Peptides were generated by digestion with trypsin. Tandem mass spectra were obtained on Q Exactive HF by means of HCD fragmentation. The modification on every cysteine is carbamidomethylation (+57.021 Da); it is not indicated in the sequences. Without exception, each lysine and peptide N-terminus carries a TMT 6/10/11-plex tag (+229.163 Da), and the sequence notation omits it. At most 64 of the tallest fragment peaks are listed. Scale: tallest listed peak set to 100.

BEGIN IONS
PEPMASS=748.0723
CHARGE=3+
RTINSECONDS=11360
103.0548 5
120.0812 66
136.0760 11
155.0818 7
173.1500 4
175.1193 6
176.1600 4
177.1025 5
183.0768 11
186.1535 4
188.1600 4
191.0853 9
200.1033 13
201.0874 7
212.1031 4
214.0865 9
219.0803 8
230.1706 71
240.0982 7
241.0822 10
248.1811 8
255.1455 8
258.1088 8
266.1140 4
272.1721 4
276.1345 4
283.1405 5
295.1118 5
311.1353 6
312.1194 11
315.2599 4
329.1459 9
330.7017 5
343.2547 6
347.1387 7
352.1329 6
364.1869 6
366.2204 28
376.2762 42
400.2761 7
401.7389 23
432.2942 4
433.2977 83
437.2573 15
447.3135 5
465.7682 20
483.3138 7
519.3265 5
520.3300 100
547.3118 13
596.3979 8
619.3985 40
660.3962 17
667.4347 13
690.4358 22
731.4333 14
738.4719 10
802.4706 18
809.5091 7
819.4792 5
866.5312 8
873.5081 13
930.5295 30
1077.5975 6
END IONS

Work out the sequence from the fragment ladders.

With m/z 748.0723 and charge 3+, the precursor has a neutral mass of 2241.195 Da.

y ions: C-terminus first, starting mass water plus a proton (19.018):
y1 376.2762: +357.2584 = K(+229.16)
y2 433.2977: +57.0215 = G
y3 520.3300: +87.0323 = S
y4 619.3985: +99.0685 = V
y5 690.4358: +71.0373 = A
y6 819.4792: +129.0434 = E
Final y -> MH+: 1422.72 = an unread stretch

Reading from the N-terminal end, the b series starts at a proton (1.007):
b1 343.2547: +342.2474 = L/I with the terminal +229.16
b2 400.2761: +57.0214 = G
b3 547.3118: +147.0357 = M(+15.99)
b4 660.3962: +113.0844 = L/I
b5 731.4333: +71.0371 = A
b6 802.4706: +71.0373 = A
b7 873.5081: +71.0375 = A
b8 930.5295: +57.0214 = G
b9 1077.5975: +147.0680 = F

b 1077.5975 plus y 819.4792 differs from the neutral mass plus two protons by 346.13 = an unread stretch

The steps fix LGM[Oxidation]LAAAGF[346.13 Da]EAVSGK, where a mass stands for residues that they leave open. I and L are not distinguished.

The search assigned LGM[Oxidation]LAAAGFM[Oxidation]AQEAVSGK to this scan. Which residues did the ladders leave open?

346.13 = M[Oxidation]AQ (calculated 346.131)
Peptide mass: 2241.190 Da (calculated).

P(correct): 99%
Labelled peaks: y3 = 520.3300 | y2 = 433.2977 | tag ion = 230.1706 | Imm-F = 120.0812 | y1 = 376.2762 | y4 = 619.3985 | b8 = 930.5295 | y5 = 690.4358 | b6 = 802.4706 | b4 = 660.3962 | b5 = 731.4333 | b3 = 547.3118 | b5-CH4SO = 667.4347 | int(AQ) = 200.1033 | b7 = 873.5081 | int(EA-H2O) = 183.0768 | b6-CH4SO = 738.4719 | int(AQE) = 329.1459 | int(M[Oxidation]A-CO) = 191.0853 | int(QE) = 258.1088 | int(M[Oxidation]A) = 219.0803 | b4-CH4SO = 596.3979 | b8-CH4SO = 866.5312 | int(EA) = 201.0874 | b7-CH4SO = 809.5091 | int(M[Oxidation]AQ) = 347.1387 | b2 = 400.2761 | int(QE-H2O) = 240.0982 | b3-CH4SO = 483.3138 | b1 = 343.2547 | int(GFM[Oxidation]) = 352.1329 | int(AQE-H2O) = 311.1353 | b9 = 1077.5975 | int(FM[Oxidation]) = 295.1118 | y6 = 819.4792 | int(AGF) = 276.1345 | a1 = 315.2599